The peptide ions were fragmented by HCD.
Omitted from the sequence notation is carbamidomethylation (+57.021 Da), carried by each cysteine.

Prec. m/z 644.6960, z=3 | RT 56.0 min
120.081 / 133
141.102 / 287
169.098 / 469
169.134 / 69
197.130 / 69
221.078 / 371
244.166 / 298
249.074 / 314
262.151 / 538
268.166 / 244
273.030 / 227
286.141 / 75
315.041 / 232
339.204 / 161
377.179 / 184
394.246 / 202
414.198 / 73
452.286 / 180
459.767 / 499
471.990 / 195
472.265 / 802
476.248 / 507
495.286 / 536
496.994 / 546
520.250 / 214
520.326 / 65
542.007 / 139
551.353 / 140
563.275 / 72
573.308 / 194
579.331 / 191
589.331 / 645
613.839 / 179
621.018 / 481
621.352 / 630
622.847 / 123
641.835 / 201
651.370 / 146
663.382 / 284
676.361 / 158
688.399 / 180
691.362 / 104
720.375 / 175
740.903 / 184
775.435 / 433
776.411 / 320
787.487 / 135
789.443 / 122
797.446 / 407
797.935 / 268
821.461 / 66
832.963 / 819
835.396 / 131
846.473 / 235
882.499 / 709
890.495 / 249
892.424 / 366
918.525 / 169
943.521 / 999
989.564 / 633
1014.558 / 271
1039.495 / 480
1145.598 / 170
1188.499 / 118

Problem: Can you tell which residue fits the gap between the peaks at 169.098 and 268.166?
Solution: Spacing 99.068 -> valine (V), residue mass 99.068.

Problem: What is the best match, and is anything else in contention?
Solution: APVALVVHMAPASVLVDSR, secure

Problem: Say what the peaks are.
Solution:
a2 141.102
b2 169.098
internal-PV-CO 169.134
internal-PV 197.130
y2 262.151
b3 268.166
b4 339.204
y3 377.179
b8^2 394.246
b5 452.286
b9^2 459.767
y9^2 472.265
y4 476.248
b10^2 495.286
b6 551.353
y11^2 573.308
b12^2 579.331
y5 589.331
b13-H2O^2 613.839
y18^3 621.018
y18^3 isotope 621.352
b13^2 622.847
y12^2 641.835
b14-H2O^2 663.382
y6 688.399
y13^2 691.362
y14^2 740.903
y7 775.435
b8 787.487
y15^2 797.446
y16^2 832.963
y8 846.473
y17^2 882.499
b9 918.525
y9 943.521
b10 989.564
y10 1014.558
y11 1145.598